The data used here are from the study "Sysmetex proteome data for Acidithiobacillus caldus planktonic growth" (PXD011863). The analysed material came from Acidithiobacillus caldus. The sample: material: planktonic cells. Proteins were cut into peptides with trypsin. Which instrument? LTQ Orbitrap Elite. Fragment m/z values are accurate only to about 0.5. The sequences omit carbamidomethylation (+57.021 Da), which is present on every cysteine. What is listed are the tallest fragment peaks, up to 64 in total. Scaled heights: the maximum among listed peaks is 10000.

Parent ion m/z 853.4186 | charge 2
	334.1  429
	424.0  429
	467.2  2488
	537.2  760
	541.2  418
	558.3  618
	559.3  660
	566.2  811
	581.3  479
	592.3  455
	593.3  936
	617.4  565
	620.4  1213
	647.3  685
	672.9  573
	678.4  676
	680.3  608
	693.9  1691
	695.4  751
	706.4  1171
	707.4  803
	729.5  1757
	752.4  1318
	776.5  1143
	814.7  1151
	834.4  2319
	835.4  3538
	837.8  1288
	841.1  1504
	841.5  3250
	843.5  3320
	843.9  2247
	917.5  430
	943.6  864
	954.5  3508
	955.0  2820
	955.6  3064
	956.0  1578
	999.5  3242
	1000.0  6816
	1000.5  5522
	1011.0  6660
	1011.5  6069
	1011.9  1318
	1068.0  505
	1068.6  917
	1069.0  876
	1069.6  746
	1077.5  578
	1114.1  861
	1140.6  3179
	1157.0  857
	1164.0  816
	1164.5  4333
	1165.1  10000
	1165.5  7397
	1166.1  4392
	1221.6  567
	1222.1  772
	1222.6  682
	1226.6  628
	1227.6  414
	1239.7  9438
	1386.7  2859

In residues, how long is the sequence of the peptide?
Residue count: 15.

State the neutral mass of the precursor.
The m/z less the proton mass (1.00728), all multiplied by 2, is 1704.823 Da.

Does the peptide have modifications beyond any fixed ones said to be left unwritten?
No, none.

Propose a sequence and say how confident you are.
ALEELERLGEVFADD
Confidence: high

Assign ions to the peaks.
467.2	y4
566.2	y5
695.4	y6
752.4	y7
841.5	b7
954.5	b8
1011.5	b9
1140.6	b10
1239.7	b11
620.4	b11²⁺
1386.7	b12
693.9	b12²⁺
729.5	b13²⁺
1221.6	b11-H2O
1222.6	b11-NH3

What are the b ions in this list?
b7, b8, b9, b10, b11, b12 and b13.

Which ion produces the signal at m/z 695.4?
It is y6 at m/z 695.4: the last 6 residues (EVFADD), charge 1+.

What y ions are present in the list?
y4, y5, y6 and y7.